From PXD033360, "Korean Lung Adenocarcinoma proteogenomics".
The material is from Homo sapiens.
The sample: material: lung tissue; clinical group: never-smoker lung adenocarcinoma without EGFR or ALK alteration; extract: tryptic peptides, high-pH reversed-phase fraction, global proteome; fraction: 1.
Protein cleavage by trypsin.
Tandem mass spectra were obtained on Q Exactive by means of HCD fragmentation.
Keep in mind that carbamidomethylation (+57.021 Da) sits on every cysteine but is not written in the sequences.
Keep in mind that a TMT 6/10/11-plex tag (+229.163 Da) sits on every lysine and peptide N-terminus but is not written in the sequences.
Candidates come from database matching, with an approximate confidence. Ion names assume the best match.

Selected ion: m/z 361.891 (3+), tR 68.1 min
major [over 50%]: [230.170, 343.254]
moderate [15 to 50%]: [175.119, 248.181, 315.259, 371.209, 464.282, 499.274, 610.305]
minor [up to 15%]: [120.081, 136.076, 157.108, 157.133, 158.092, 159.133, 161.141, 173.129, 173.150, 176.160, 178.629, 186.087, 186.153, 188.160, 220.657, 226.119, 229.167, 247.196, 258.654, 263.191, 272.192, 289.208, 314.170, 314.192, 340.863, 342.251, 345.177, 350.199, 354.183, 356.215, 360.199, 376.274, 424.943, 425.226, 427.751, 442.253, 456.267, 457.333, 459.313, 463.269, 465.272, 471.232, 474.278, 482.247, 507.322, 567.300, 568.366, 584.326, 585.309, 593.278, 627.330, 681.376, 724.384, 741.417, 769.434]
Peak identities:
ion	m/z
y1	175.119
y4++	258.654
y6	741.417
y6++	371.209
b1	343.254
b3	568.366
y1-H2O	157.108
y1-NH3	158.092
y2-NH3	314.192
y3-NH3	442.253
y4-NH3	499.274
y5-NH3	627.330
y5-NH3++	314.170
y6-NH3	724.384
a1	315.259
p-NH3+++	356.215
internal QG	186.087
internal PQ	226.119
internal PQGQR	567.300
whole tag	230.170
Top candidate: LPQGQRR
Confidence: medium
Observed mass: 1082.651 Da